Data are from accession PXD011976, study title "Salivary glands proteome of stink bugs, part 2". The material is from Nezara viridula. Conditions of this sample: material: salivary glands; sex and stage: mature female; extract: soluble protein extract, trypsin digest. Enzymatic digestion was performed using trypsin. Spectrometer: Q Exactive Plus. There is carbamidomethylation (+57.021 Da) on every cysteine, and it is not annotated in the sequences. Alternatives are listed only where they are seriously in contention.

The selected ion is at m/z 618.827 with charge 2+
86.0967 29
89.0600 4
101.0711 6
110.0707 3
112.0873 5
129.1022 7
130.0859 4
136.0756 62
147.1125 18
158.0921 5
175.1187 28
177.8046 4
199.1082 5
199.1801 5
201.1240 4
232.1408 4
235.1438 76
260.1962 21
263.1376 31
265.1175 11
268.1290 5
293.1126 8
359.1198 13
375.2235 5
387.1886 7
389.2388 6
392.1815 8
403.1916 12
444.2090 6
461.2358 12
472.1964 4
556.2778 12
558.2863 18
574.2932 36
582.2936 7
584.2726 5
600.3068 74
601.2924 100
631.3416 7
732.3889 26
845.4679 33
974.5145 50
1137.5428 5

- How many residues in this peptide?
  Number of residues: 10.

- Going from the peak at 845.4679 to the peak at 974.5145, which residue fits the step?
  For a gap of 129.0466, the match is glutamate (E), with residue mass 129.0426.

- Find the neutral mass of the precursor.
  (m/z − 1.00728) × 2 = 1235.639 Da.

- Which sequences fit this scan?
  VYELTNQLEK (0.98)

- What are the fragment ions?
  Imm-L/I 86.0967, Imm-Q 101.0711, y1-H2O+ 129.1022, y1-NH3+ 130.0859, Imm-Y 136.0756, y1+ 147.1125, a2+ 235.1438, b2+ 263.1376, internal YE-CO 265.1175, internal YE 293.1126, y3+ 389.2388, b3+ 392.1815, y5+ 631.3416, y6+ 732.3889, y7+ 845.4679, y8+ 974.5145

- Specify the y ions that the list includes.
  y1, y3, y5, y6, y7 and y8.

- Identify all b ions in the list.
  b2 and b3.

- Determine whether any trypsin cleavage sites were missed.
  Zero missed sites.